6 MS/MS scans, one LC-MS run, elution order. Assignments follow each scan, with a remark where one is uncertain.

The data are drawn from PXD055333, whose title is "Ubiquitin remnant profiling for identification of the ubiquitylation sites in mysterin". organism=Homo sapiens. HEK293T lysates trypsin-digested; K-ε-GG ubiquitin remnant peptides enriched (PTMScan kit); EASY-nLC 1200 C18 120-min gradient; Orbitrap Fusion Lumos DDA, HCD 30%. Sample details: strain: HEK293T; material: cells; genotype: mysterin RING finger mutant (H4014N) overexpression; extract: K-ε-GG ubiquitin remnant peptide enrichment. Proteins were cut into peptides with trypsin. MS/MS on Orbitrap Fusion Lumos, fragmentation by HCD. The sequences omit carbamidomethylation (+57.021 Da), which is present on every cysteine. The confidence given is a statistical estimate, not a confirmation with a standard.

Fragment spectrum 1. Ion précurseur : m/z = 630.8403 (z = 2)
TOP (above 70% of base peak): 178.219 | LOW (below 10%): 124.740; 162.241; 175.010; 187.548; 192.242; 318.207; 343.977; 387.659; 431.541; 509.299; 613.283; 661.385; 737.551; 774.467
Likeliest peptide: GGEDKLK[GG]MIR (probable)
Modifications: a diglycine remnant of ubiquitin on K7
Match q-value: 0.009
Measured neutral mass: 1259.666 Da
Peak assignments: 509.299 [y7^2+], 661.385 [y4], 774.467 [y5]

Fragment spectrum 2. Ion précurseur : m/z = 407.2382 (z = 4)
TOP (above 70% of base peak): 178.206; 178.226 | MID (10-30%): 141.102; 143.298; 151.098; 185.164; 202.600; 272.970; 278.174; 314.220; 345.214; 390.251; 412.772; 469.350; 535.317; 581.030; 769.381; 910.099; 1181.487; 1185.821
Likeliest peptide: K[GG]KWMNIRPLPTK (possible); or KK[GG]WMNIRPLPTK (unlikely)
Measured neutral mass: 1624.924 Da
Peak assignments (top candidate): 278.174 [y5^2+], 345.214 [y3], 412.772 [y7^2+], 535.317 [y9^2+]

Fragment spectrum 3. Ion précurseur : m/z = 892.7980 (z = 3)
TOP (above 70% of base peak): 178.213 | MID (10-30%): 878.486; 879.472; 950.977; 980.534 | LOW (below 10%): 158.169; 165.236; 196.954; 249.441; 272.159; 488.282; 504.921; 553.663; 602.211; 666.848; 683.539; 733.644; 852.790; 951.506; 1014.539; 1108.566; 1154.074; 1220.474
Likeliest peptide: AVTVYDK[GG]PASFFKETPLDLQHR (unlikely); or AVTVYDKPASFFK[GG]ETPLDLQHR (unlikely)
Measured neutral mass: 2675.372 Da
Peak assignments (top candidate): 272.159 [b3], 878.486 [y7], 1014.539 [y16^2+], 1108.566 [y9]

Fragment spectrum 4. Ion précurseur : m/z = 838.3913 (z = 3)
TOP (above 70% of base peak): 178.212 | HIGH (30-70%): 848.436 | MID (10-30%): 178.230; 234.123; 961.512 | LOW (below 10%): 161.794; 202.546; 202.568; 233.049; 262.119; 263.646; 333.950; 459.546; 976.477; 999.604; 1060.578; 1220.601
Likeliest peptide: NFDDATMK[GG]AGQCVIGLQMGTNK (possible)
Measured neutral mass: 2512.152 Da
Peak assignments: 234.123 [a2], 262.119 [b2], 848.436 [y8], 961.512 [y9], 1060.578 [y10], 1220.601 [y11]

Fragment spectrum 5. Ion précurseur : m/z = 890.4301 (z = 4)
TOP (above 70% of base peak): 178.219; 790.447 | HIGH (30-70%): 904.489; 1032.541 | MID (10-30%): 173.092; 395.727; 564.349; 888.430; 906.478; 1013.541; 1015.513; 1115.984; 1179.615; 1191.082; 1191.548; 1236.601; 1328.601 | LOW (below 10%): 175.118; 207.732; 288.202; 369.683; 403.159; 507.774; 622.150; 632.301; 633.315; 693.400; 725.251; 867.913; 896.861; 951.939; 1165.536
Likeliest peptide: TAVSCLSQNDWK[GG]LDVATDNFFQNPELYIR (probable)
Modifications: a diglycine remnant of ubiquitin on K12
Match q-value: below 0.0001
Measured neutral mass: 3557.691 Da
Peak assignments: 173.092 [b2], 175.118 [y1], 288.202 [y2], 395.727 [y6^2+], 507.774 [y8-H2O^2+], 564.349 [y4], 632.301 [b6], 693.400 [y5], 790.447 [y6], 904.489 [y7], 951.939 [b16^2+], 1015.513 [y8-NH3], 1032.541 [y8], 1179.615 [y9]

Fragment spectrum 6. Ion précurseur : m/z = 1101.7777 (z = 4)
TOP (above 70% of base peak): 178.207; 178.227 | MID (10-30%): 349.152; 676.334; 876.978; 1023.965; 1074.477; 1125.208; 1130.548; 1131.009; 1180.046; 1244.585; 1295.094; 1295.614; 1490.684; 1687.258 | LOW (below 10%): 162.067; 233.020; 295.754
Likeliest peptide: SFNIVDIK[GG]PANMEELTEVITAAEFHPNSCNTFVYSSSK (possible)
Measured neutral mass: 4403.082 Da
Peak assignments: 349.152 [b3], 676.334 [b6], 1180.046 [y21^2+], 1244.585 [y22^2+], 1295.094 [y23^2+], 1490.684 [y13], 1687.258 [y30^2+]